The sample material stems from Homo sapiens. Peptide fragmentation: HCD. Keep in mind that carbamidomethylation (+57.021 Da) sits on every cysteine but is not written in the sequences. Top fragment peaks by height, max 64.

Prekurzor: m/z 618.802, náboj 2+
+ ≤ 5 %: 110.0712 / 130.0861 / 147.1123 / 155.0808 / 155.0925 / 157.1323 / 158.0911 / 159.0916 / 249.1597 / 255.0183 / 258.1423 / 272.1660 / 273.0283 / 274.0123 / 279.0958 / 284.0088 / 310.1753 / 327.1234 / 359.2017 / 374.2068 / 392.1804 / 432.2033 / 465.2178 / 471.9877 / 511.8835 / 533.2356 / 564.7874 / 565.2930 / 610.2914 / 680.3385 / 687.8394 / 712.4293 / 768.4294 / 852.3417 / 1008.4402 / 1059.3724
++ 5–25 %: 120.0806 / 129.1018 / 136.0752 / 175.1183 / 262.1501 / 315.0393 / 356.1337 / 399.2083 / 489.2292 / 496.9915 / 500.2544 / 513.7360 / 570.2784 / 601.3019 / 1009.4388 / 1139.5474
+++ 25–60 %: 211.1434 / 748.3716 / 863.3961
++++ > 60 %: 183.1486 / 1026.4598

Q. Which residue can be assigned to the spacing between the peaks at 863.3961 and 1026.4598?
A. Difference 163.0637, in line with tyrosine (Y) (residue mass 163.0633).

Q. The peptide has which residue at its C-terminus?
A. Residue: arginine (R).

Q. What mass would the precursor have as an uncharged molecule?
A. The calculation (m/z − 1.00728) × 2 returns 1235.589 Da.

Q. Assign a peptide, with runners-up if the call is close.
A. PIYDFTTHSR
Certainty: 99%

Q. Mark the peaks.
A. 110.0712 is imm(H); 120.0806 is imm(F); 136.0752 is imm(Y); 158.0911 is y1-NH3; 175.1183 is y1; 183.1486 is a2; 211.1434 is b2; 262.1501 is y2; 279.0958 is YD internal; 374.2068 is b3; 392.1804 is IYD internal; 399.2083 is y3; 432.2033 is y7++; 489.2292 is b4; 500.2544 is y4; 513.7360 is y8++; 570.2784 is y9++; 601.3019 is y5; 610.2914 is p-NH3++; 748.3716 is y6; 863.3961 is y7; 1008.4402 is y8-H2O; 1009.4388 is y8-NH3; 1026.4598 is y8; 1139.5474 is y9

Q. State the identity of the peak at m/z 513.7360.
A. The signal at m/z 513.7360 corresponds to y8++, namely the last 8 residues (YDFTTHSR), charge 2+.

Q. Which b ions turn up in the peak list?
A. b2, b3 and b4.